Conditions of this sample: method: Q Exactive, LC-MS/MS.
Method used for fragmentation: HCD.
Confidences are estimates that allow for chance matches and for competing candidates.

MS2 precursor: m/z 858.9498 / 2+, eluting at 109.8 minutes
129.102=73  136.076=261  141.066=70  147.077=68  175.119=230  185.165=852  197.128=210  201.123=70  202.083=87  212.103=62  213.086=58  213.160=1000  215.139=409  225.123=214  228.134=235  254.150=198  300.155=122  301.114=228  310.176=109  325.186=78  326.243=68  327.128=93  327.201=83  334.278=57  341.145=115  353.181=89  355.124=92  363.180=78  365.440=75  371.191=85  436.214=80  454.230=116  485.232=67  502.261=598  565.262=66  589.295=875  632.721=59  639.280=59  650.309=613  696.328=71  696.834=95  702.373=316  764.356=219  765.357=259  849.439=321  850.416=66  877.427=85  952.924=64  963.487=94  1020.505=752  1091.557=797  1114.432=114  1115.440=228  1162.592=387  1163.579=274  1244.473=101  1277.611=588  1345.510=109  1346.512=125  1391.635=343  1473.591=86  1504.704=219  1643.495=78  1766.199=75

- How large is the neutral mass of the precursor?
  1715.885 Da, i.e. (m/z − 1.00728) × 2.

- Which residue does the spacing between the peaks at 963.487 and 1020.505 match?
  For a gap of 57.018, the match is glycine (G), with residue mass 57.021.

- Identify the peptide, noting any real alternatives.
  - IVINN[Deamidated]AAGNFISPTER	98%

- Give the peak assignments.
  175.119 → y1
185.165 → a2
201.123 → IS internal
213.160 → b2
228.134 → IN internal
301.114 → NN[Deamidated]A internal
326.243 → b3
327.201 → VIN internal
485.232 → y4-NH3
502.261 → y4
589.295 → y5
696.328 → y13++
696.834 → y13++ isotope
702.373 → y6
849.439 → y7
963.487 → y8
1020.505 → y9
1091.557 → y10
1162.592 → y11
1277.611 → y12
1391.635 → y13

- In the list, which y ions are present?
  y1, y4, y5, y6, y7, y8, y9, y10, y11, y12 and y13.

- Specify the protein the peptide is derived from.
  2,4-dienoyl-CoA reductase [(3E)-enoyl-CoA-producing], mitochondrial (DECR1, Q16698), residues 140 to 155.

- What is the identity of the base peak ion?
  m/z 213.160 represents b2, namely the first 2 residues (IV), charge 1+.